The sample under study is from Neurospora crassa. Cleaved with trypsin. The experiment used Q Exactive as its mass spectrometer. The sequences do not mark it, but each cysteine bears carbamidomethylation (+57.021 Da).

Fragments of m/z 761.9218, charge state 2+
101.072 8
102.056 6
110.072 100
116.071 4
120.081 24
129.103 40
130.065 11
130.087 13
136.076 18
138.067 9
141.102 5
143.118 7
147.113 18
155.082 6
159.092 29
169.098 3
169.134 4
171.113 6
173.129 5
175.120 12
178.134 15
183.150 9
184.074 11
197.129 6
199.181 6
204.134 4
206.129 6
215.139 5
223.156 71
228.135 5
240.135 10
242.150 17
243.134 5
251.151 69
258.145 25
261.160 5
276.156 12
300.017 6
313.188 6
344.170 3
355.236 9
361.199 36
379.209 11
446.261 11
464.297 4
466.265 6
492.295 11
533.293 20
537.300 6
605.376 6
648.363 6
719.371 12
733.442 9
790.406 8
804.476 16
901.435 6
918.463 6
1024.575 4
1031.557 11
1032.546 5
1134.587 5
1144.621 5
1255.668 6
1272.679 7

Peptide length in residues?
Length: 13 residues.

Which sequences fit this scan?
HLQLLQAWSGIEK - 99%

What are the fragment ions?
147.113 y1; 276.156 y2; 446.261 y4; 533.293 y5; 719.371 y6; 790.406 y7; 918.463 y8; 1031.557 y9; 1144.621 y10; 1272.679 y11; 251.151 b2; 379.209 b3; 492.295 b4; 605.376 b5; 733.442 b6; 804.476 b7; 1134.587 b10; 129.103 y1-H2O; 130.087 y1-NH3; 258.145 y2-H2O; 901.435 y8-NH3; 1255.668 y11-NH3; 361.199 b3-H2O; 223.156 a2; 464.297 a4; 143.118 internal GI-CO; 171.113 internal GI; 215.139 internal IE-CO; 242.150 internal LQ; 243.134 internal IE; 313.188 internal LQA; 355.236 internal LQL; 101.072 imm(Q); 102.056 imm(E); 110.072 imm(H); 159.092 imm(W)

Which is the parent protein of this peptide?
Acetyl-CoA carboxylase (NCU08535, Q7SBL5), residues 2187 to 2199.

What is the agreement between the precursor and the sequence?
Calculated m/z: 761.9225; error: -0.9 ppm.

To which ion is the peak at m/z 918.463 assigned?
m/z 918.463 is due to y8, that is, the last 8 residues (QAWSGIEK), charge 1+.

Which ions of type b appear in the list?
b2, b3, b4, b5, b6, b7 and b10.